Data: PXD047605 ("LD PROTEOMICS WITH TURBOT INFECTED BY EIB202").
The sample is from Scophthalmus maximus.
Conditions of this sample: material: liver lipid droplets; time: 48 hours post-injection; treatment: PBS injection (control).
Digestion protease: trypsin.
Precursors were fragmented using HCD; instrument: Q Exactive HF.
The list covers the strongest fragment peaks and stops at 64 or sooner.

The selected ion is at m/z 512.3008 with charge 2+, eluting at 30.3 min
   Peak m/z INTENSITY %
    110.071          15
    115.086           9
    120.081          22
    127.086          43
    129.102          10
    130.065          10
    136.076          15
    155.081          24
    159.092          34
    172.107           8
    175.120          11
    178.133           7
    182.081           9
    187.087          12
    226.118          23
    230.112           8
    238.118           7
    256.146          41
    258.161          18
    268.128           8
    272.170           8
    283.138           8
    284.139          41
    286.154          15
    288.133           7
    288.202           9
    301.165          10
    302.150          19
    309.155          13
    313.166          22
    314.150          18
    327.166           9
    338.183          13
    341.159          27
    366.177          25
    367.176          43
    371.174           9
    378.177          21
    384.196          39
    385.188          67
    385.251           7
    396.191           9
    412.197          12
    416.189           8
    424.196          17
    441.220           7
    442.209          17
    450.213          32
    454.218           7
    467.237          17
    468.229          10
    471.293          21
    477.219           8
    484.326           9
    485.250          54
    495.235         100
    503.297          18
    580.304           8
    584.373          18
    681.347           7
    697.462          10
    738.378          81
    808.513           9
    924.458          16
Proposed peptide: QSGPGLVLPR
How sure: 90%
Other candidates: none
PTMs: none
Error: -0.2 ppm
Share of listed intensity explained: 5%
From protein: Adapter molecule crk (crk, A0A2U9B3I3)
Position in protein: 70-79
Measured neutral mass: 1022.587 Da
Residues whose order the peaks leave open: Q1-S2, G3-L6
Assignments: 175.12 y1, 272.17 y2, 385.25 y3, 484.33 y4, 503.30 parent-H2O++, 808.51 y8